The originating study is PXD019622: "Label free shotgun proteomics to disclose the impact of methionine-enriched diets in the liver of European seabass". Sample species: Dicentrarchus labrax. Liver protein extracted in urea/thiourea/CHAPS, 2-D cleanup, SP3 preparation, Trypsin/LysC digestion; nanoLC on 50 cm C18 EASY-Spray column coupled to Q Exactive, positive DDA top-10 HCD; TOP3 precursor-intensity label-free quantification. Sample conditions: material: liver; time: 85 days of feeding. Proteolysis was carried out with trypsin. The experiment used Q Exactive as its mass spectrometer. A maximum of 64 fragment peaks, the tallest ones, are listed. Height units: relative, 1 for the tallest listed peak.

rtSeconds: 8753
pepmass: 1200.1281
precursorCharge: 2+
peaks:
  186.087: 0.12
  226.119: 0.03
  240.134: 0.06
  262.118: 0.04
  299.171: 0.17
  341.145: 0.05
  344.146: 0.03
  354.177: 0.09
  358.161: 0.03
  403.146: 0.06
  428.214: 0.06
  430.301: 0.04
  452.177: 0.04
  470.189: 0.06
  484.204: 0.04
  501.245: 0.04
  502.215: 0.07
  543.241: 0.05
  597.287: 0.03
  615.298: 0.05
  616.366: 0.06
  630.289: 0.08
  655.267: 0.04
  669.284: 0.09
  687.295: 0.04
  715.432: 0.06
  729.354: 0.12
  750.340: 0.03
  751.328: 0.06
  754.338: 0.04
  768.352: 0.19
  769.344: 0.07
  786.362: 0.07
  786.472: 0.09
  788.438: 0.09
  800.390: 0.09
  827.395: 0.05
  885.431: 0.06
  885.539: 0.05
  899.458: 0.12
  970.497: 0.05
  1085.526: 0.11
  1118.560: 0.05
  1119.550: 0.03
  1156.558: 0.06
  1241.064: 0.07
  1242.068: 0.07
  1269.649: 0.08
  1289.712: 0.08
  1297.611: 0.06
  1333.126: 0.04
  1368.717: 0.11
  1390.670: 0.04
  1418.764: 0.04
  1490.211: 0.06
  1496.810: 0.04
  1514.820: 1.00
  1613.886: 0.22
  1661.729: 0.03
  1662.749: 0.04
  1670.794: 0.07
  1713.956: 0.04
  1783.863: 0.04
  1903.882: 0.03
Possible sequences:
#1 NAIEDGSVVPGAGAFEVAVADALVK - very high, 99%
Mods: none
Chemical formula: C106H171N27O36
Theoretical neutral mass: 2398.2380 Da
Precursor error: +1.5 ppm
Matched intensity: 53%
Bonds covered: 13 of 24
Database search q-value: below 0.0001
Protein's organism: Dicentrarchus labrax
Assigned peaks: 430.301 = y_4, 616.366 = y_6, 715.432 = y_7, 786.472 = y_8, 885.539 = y_9, 1289.712 = y_13, 1514.820 = y_16, 1613.886 = y_17, 186.087 = b_2, 299.171 = b_3, 428.214 = b_4, 543.241 = b_5, 687.295 = b_7, 786.362 = b_8, 885.431 = b_9, 1496.810 = y_16-H2O, 669.284 = b_7-H2O, 768.352 = b_8-H2O, 226.119 = internal PGA, 354.177 = internal PGAGA, 358.161 = internal IED, 501.245 = internal PGAGAF